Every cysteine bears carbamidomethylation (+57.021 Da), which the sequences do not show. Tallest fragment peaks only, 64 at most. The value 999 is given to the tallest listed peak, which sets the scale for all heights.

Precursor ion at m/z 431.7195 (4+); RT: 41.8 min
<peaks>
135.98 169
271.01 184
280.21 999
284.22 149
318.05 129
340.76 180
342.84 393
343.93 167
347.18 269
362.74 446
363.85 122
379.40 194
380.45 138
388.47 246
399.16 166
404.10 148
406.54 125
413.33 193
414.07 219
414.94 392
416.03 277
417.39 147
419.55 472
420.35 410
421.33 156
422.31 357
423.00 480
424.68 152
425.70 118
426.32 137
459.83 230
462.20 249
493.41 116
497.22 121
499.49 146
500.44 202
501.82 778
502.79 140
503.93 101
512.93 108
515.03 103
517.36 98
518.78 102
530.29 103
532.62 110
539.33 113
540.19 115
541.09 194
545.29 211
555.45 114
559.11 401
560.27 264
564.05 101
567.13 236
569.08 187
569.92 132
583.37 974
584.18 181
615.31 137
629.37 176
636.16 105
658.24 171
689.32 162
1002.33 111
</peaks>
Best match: LNYKPQEEYPDLSK
ID confidence: 90%
Modified residues: none; Calculated mass: 1722.8465 Da; Error: +1.4 ppm; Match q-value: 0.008
Explained peaks: Y immonium = 135.98, y5++ = 280.21, y3 = 347.18, y7++ = 426.32, y4 = 462.20, b8++ = 501.82, y5 = 559.11, b9++ = 583.37, b11++ = 689.32, b8 = 1002.33

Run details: Peptides were produced with trypsin as the protease. Tandem mass spectra were obtained by CID. The fragment scans are low resolution (about ±0.5 m/z).